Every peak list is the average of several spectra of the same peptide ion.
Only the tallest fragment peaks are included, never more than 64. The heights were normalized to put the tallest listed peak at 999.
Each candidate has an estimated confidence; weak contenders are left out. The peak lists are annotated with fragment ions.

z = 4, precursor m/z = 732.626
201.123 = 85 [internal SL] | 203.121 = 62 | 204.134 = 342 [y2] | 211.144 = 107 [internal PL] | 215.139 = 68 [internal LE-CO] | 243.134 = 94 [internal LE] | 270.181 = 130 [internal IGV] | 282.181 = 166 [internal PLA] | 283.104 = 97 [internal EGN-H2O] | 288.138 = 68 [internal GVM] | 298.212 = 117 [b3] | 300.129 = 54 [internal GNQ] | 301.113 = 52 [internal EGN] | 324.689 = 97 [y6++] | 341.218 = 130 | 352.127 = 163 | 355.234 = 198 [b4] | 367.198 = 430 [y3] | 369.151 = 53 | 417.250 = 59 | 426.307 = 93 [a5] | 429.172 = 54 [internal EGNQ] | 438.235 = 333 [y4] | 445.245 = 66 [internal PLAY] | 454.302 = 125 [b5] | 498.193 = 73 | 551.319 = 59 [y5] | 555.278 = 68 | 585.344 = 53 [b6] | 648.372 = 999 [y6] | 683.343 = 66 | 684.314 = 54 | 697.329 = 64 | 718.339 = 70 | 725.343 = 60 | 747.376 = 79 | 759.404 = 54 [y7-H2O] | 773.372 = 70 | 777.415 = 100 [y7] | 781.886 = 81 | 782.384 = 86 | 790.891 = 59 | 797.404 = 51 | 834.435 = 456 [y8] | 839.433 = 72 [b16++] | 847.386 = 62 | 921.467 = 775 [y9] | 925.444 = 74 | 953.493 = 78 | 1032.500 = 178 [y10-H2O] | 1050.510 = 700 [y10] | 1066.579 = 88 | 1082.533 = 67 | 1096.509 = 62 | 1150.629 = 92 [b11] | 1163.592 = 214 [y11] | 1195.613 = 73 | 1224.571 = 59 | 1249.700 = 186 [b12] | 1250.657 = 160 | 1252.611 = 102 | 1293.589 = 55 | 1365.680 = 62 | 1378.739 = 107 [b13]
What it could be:
* AIIGVMVESHLVEGNQSLESGEPLAYGK | very high
Modified residues: none; Theoretical neutral mass: 2926.4746 Da; Backbone bonds with an ion: 18 of 27; Organism: Escherichia coli; Order not shown by the fragments: A1-I3, V7-L11, G14-Q16, G27-K28

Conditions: Organism of origin: Escherichia coli. The technique used to fragment the peptides was HCD.